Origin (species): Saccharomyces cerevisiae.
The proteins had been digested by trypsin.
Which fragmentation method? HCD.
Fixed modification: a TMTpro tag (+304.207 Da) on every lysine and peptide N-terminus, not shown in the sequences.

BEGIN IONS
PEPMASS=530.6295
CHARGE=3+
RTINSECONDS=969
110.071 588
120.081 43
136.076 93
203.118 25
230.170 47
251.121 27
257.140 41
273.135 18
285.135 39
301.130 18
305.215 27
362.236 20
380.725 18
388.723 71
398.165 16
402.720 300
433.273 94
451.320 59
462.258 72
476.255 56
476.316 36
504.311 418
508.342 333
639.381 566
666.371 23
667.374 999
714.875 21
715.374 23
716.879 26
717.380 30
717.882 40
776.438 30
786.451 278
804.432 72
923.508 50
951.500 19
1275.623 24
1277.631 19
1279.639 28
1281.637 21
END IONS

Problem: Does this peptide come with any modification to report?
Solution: No modifications to list.

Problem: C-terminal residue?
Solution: Lysine, written K.

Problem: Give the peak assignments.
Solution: 110.071 H immonium, 120.081 F immonium, 136.076 Y immonium, 257.140 internal HF-CO, 273.135 internal YH-CO, 285.135 internal HF, 301.130 internal YH, 305.215 intact tag, 362.236 b1, 402.720 b5^2, 433.273 b2, 451.320 y1, 462.258 y5^2, 476.255 b6^2, 476.316 a3, 504.311 b3, 508.342 y2, 639.381 y3, 667.374 b4, 776.438 a5, 786.451 y4, 804.432 b5, 923.508 y5, 951.500 b6

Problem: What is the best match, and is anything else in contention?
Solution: GAAYHFMGK (99%)

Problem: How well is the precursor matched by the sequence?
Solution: -0.9 ppm, based on a calculated m/z of 530.6300.

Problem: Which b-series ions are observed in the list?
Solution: b1, b2, b3, b4, b5 and b6.

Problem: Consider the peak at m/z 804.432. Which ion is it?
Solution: The ion at m/z 804.432 is b5, corresponding to the first 5 residues (GAAYH), charge 1+.